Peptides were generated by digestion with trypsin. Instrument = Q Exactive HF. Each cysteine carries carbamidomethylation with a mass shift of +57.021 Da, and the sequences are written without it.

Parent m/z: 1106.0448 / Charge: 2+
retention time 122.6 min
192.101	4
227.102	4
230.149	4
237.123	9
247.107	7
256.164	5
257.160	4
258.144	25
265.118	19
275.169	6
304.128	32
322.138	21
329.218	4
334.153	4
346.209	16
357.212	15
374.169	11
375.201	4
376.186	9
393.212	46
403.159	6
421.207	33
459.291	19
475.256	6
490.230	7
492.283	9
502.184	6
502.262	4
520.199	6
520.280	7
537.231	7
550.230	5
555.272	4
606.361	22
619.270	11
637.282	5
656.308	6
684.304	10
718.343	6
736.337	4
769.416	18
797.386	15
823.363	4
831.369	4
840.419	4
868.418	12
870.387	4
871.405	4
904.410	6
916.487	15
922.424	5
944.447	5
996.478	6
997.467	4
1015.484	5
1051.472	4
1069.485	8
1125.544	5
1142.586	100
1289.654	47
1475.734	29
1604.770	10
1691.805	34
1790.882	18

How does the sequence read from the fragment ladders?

A precursor at m/z 1106.0448 with charge 2+ means a neutral mass of 2210.075 Da.

y-ion ladder, read starting at the C-terminus, from H2O plus a proton (19.018):
y2 275.169: +256.151 = a gap that could be K + Q
y3 346.209: +71.040 = A
y4 459.291: +113.082 = L/I
y5 606.361: +147.070 = F
y6 769.416: +163.055 = Y
y7 916.487: +147.071 = F
y9 1142.586: +226.099 = a gap that could be E + P
y10 1289.654: +147.068 = F
y11 1475.734: +186.080 = W
y12 1604.770: +129.036 = E
y13 1691.805: +87.035 = S
y14 1790.882: +99.077 = V
Step from the final y ion to the whole peptide (MH+): 420.20 = residues left unassigned

b ladder as read from the N-terminus, with a proton (1.007) as the base:
b2 265.118: +264.111 = a gap that could be T + Y
b3 322.138: +57.020 = G
b4 421.207: +99.069 = V
b5 520.280: +99.073 = V
b7 736.337: +216.057 = a gap that could be D + T, or E + S
b8 922.424: +186.087 = W
b9 1069.485: +147.061 = F

That gives (264.111 Da)GVVSEWF(226.099 Da)FYFLA(256.151 Da); these steps do not settle the rest. L stands for leucine or isoleucine, which have the same mass.

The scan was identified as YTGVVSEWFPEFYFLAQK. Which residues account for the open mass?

The gap of 264.111 is YT, calculated 264.111.
The gap of 226.099 is PE, calculated 226.095.
The gap of 256.151 is QK, calculated 256.154.
Its calculated mass is 2210.072 Da, and the precursor gives 2210.075.

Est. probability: 0.99
Fragment assignments:
- 227.102: int. PE
- 237.123: a2
- 247.107: b2-H2O
- 256.164: int. GVV
- 257.160: y2-H2O
- 258.144: y2-NH3
- 265.118: b2
- 275.169: y2
- 304.128: b3-H2O
- 322.138: b3
- 334.153: int. WF
- 346.209: y3
- 357.212: int. TGVV
- 374.169: int. FPE
- 393.212: a4
- 403.159: int. SEW
- 421.207: b4
- 459.291: y4
- 492.283: a5
- 502.262: b5-H2O
- 520.280: b5
- 537.231: int. PEFY
- 550.230: int. SEWF
- 606.361: y5
- 684.304: int. PEFYF
- 718.343: b7-H2O
- 736.337: b7
- 769.416: y6
- 797.386: int. PEFYFL
- 904.410: b8-H2O
- 916.487: y7
- 922.424: b8
- 1051.472: b9-H2O
- 1069.485: b9
- 1125.544: y9-NH3
- 1142.586: y9
- 1289.654: y10
- 1475.734: y11
- 1604.770: y12
- 1691.805: y13
- 1790.882: y14